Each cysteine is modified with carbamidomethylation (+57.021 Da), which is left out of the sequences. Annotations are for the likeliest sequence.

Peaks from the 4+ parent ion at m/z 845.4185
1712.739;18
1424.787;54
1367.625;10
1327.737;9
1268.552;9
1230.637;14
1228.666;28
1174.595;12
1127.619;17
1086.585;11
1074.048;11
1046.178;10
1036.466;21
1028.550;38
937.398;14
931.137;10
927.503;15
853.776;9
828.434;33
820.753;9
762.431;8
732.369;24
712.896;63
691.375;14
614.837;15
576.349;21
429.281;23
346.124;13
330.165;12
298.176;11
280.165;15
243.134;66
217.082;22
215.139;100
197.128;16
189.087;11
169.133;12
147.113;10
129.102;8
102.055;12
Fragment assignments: y1 +K 147.113 | y4 +PGK 429.281 | y5 +F 576.349 | y6 +D 691.375 | y7 +H 828.434 | y8 +V 927.503 | y9 +T 1028.550 | y10 +V 1127.619 | y11 +T 1228.666 | y11 2+ 614.837 | y12 +V 1327.737 | y13 +P 1424.787 | y13 2+ 712.896 | y14 2+ +V 762.431 | y20 2+ 1074.048 | y23 2+ +LEA 1230.637 | y23 3+ 820.753 | y24 3+ +V 853.776 | y26 3+ +TM 931.137 | y29 3+ +SEE 1046.178 | b2 +LE 243.134 | b3 +S 330.165 | y1-H2O 129.102 | y5-NH3 2+ 280.165 | a2 215.139 | int VP-CO 169.133 | int ES-CO 189.087 | int VP 197.128 | int ES 217.082 | int PVT 298.176 | int ESE 346.124 | imm. E 102.055
Peptide: LESEETMVLEAHDAQGDVPVTVTVHDFPGKK
Confidence in the match: confident
Chemical formula: C147H232N38O51S | Theoretical neutral mass: 3377.6449 Da | Error: -0.0 ppm | Bond coverage: 18 of 30 | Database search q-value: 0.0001 | Protein match: Complement C3 (C3, P01024) | Position in protein: 36-66 | Protein's organism: Homo sapiens

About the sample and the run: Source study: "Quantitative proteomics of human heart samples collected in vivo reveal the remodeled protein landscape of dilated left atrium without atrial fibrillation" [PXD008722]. Derived from Homo sapiens. Sample details: material: right atrium biopsy; clinical group: mitral valve regurgitation; fraction: 5. Enzyme used for proteolysis: trypsin. Run on Q Exactive, fragmented with HCD.